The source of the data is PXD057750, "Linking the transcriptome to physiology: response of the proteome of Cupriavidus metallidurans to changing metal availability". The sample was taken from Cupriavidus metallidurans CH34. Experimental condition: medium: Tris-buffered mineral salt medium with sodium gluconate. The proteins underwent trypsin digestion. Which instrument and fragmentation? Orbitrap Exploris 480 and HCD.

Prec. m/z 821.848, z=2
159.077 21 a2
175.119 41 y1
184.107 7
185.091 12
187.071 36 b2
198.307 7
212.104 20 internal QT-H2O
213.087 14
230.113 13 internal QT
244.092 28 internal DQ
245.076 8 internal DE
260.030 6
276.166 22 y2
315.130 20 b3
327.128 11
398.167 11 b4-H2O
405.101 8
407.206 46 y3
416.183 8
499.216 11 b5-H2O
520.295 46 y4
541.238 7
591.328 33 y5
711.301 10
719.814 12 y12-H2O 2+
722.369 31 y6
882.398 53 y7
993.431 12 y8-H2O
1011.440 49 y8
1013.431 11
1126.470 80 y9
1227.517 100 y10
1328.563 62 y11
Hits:
#1 ADQTTDEC(+57.02)MALMTR	99%
Modifications: carbamidomethylation on C8
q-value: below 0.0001
Protein: CBS domain-containing protein (Rmet_0016, Q1LSH4)
Position in protein: 86-99
Taxon: Cupriavidus metallidurans
Order taken from the database: A1-D2